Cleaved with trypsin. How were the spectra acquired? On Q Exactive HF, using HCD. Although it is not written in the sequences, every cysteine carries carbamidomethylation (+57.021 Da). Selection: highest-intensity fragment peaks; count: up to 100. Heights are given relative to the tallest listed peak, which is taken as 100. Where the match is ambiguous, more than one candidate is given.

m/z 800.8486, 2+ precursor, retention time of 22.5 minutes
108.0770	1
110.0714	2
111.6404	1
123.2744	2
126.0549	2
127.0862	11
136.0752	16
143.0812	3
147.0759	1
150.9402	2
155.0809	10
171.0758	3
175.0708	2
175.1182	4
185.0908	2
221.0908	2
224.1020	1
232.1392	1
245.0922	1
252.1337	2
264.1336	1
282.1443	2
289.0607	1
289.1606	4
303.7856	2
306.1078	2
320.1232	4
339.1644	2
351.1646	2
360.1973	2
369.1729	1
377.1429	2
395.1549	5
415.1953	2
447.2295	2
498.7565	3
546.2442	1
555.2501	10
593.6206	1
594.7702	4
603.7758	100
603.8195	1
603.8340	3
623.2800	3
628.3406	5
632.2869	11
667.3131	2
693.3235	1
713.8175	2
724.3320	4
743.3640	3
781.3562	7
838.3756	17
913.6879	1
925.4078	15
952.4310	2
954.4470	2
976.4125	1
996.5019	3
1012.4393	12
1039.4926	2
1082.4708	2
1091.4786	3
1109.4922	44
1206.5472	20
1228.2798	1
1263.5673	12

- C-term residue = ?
  R (arginine).

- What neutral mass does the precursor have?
  It comes to 1599.683 Da, via (m/z − 1.00728) × 2.

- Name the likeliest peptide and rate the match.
  1) SSYGPPSSGGGGYSAGGR (confidence 0.99)

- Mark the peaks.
  y1 at 175.1182, y2 at 232.1392, y3 at 289.1606, y4 at 360.1973, y5 at 447.2295, y7 at 667.3131, y8 at 724.3320, y9 at 781.3562, y10 at 838.3756, y11 at 925.4078, y12 at 1012.4393, y13 at 1109.4922, y13 2+ at 555.2501, y14 at 1206.5472, y14 2+ at 603.7758, y15 at 1263.5673, y15 2+ at 632.2869, y16 2+ at 713.8175, b2 at 175.0708, b4 at 395.1549, y13-H2O at 1091.4786, y13-H2O 2+ at 546.2442, y14-H2O 2+ at 594.7702, y15-H2O 2+ at 623.2800, b3-H2O at 320.1232, b4-H2O at 377.1429, a2 at 147.0759, internal-GP-CO at 127.0862, internal-GP at 155.0809, internal-PS at 185.0908, internal-YG at 221.0908, internal-GPP at 252.1337, internal-PPS-H2O at 264.1336, internal-PPS at 282.1443, internal-GPPS at 339.1644, internal-PPSS at 369.1729, internal-YGPP at 415.1953, imm Y at 136.0752